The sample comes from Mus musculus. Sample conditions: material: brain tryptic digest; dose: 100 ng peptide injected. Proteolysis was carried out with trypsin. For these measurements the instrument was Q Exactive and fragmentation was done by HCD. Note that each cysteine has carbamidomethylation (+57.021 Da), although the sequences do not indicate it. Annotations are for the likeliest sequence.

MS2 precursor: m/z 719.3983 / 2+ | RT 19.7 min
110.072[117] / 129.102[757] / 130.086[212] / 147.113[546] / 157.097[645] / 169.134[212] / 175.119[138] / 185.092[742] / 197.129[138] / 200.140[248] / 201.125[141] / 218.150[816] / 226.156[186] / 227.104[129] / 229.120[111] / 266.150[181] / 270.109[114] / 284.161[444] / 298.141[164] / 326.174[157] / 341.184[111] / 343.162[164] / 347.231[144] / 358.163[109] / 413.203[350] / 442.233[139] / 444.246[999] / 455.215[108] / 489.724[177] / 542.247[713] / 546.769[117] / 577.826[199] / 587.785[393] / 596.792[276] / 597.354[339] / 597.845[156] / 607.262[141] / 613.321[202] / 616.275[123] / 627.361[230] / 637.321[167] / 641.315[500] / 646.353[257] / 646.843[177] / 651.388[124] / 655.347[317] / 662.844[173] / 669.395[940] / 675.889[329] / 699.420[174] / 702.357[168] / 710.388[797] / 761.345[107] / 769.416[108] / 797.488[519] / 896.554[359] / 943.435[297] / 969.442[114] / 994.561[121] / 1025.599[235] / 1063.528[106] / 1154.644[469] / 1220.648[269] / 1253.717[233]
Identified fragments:
147.113  y1
218.150  y2
444.246  y4
669.395  y6
797.488  y7
896.554  y8
1025.599  y9
1154.644  y10
577.826  y10 2+
1253.717  y11
627.361  y11 2+
675.889  y12 2+
185.092  b2
284.161  b3
413.203  b4
542.247  b5
641.315  b6
769.416  b7
994.561  b9
1220.648  b11
646.353  b12 2+
129.102  y1-H2O
130.086  y1-NH3
200.140  y2-H2O
201.125  y2-NH3
651.388  y6-H2O
266.150  b3-H2O
157.097  a2
613.321  a6
169.134  PV-CO internal
197.129  PV internal
226.156  KP internal
227.104  PE internal
229.120  VE internal
298.141  PEA internal
326.174  PVE internal
358.163  VEE internal
455.215  PVEE internal
Candidate sequences:
* SPVEEVKPKPEAK (very likely)
Chemical formula: C64H108N16O21
Intensity explained: 72%
Taxon: Mus musculus
Neutral mass: 1436.782 Da
Residues whose order the peaks leave open: P8-K9, P10-E11